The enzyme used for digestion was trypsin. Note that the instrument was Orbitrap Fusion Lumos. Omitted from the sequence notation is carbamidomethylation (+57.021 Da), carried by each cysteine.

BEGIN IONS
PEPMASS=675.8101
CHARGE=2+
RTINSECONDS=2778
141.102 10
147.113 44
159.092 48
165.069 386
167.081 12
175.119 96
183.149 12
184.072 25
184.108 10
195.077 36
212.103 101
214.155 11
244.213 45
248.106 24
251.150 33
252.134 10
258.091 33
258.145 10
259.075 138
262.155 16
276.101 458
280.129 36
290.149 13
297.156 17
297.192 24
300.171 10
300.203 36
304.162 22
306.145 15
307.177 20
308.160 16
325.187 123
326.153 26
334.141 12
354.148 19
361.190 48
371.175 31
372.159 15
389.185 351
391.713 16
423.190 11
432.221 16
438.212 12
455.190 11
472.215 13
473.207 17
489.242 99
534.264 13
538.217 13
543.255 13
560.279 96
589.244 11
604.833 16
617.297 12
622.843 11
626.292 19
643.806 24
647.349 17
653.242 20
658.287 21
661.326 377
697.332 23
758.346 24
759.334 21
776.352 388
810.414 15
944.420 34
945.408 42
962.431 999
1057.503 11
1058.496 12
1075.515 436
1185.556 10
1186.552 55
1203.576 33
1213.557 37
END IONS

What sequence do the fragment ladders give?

The precursor is at m/z 675.8101, its charge is 2+, and its neutral mass is 1349.606 Da.

y series, read from the C-terminus, starting from water plus a proton (19.018):
y1 175.119: +156.101 = R
y2 304.162: +129.043 = E
y3 432.221: +128.059 = Q
y4 489.242: +57.021 = G
y5 560.279: +71.037 = A
y6 661.326: +101.047 = T
y7 776.352: +115.026 = D
y8 962.431: +186.079 = W
y9 1075.515: +113.084 = L/I
y10 1203.576: +128.061 = Q
MH+ - last y ion: 147.04 = M(+15.99)

b ladder as read from the N-terminus, with a proton (1.007) as the base:
b2 276.101: +275.094 = a gap (could be M(+15.99) + Q, in either order)
b3 389.185: +113.084 = L/I

The peptide that matches is M(+15.99)QIWDTAGQER, with a calculated mass of 1349.603 Da. The mass differences alone cannot distinguish L from I.

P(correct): 99%
Fragment matches:
175.12  y1 +R
304.16  y2 +E
432.22  y3 +Q
489.24  y4 +G
560.28  y5 +A
661.33  y6 +T
776.35  y7 +D
962.43  y8 +W
1075.52  y9 +I
1203.58  y10 +Q
276.10  b2 +M(+15.99)Q
389.19  b3 +I
472.22  y4-NH3
543.26  y5-NH3
758.35  y7-H2O
759.33  y7-NH3
944.42  y8-H2O
945.41  y8-NH3
473.21  y8-NH3(2+)
1057.50  y9-H2O
1058.50  y9-NH3
1185.56  y10-H2O
1186.55  y10-NH3
212.10  b2-CH4SO
258.09  b2-H2O
259.08  b2-NH3
325.19  b3-CH4SO
371.18  b3-H2O
372.16  b3-NH3
626.29  b5-CH4SO
248.11  a2
361.19  a3
643.81  precursor-CH4SO(2+)
300.17  int(IW)
159.09  imm(W)